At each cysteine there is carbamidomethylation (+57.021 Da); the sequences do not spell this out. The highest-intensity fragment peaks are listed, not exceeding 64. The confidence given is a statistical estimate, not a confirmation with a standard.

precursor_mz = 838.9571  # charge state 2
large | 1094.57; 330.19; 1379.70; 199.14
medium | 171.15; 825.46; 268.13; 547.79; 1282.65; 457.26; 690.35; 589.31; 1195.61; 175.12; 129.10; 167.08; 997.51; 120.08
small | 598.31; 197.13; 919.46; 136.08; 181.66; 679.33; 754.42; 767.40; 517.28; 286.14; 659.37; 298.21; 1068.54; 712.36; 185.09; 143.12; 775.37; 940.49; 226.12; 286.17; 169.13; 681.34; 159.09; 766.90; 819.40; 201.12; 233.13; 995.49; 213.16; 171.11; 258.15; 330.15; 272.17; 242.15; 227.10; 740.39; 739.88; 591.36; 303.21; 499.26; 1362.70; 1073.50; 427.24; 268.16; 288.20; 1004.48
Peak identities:
y1: 175.12
y2: 288.20
y4: 591.36
y5: 754.42
y6: 825.46
y7: 940.49
y8: 997.51
y8^2: 499.26
y9: 1094.57
y9^2: 547.79
y10: 1195.61
y10^2: 598.31
y11: 1282.65
y12: 1379.70
y12^2: 690.35
y13^2: 739.88
b2: 199.14
b3: 298.21
y10-18^2: 589.31
y12-18^2: 681.34
b11-18: 1068.54
a2: 171.15
int. PS-18: 167.08
int. VP-28: 169.13
int. PS: 185.09
int. VP: 197.13
int. PST-18: 268.13
int. PST: 286.14
Imm-Y: 136.08
Imm-W: 159.09
Suggested sequence: VVVPSTPGDAYW[+3.9949]LLR 90%
Formula: C78H121N19O22
Calculated mass: 1675.8934 Da
Error: +3.7 ppm
Explained intensity: 64%
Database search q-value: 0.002
From protein: 3-methyl-2-oxobutanoate dehydrogenase subunit beta (bkdB, P9WIS1)
Location: 167-181
Observed mass: 1675.900 Da

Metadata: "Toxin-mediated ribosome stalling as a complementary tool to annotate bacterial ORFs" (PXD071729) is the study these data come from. The sample originates from Mycobacterium tuberculosis H37Rv. The peptides result from digestion with trypsin. The data come from Orbitrap Eclipse.